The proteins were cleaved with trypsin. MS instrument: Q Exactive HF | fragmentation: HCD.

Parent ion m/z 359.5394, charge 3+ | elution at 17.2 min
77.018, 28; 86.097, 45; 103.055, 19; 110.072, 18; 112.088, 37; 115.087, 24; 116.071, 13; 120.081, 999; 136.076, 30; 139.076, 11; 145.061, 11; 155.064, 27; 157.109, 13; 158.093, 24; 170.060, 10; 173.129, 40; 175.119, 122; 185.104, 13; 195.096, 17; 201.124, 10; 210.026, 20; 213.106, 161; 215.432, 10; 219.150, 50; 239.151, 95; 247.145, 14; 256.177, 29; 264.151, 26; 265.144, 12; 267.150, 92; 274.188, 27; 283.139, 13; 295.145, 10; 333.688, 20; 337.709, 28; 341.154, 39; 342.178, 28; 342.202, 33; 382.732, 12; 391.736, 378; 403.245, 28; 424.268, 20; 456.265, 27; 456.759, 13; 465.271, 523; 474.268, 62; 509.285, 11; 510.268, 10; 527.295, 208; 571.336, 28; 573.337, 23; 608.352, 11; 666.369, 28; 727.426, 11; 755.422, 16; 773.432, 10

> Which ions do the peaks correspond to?
R-NH3 immonium at 112.09 | F immonium at 120.08 | y1-H2O at 157.11 | y1-NH3 at 158.09 | y1 at 175.12 | int. FV-CO at 219.15 | int. FV at 247.15 | int. VR at 256.18 | y5(2+) at 264.15 | a2 at 267.15 | b2 at 295.15 | y6-NH3(2+) at 333.69 | y3-NH3 at 342.18 | y6(2+) at 342.20 | y7-H2O(2+) at 382.73 | y7(2+) at 391.74 | int. FVR at 403.25 | int. VRPA at 424.27 | y8-H2O(2+) at 456.27 | y8-NH3(2+) at 456.76 | y8(2+) at 465.27 | y5-H2O at 509.29 | y5-NH3 at 510.27 | y5 at 527.30 | y6-NH3 at 666.37

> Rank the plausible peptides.
#1 FFVRPAPSR | very strong

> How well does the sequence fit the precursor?
A theoretical m/z of 359.5382 puts the error at +3.4 ppm.

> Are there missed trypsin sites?
No missed cleavages.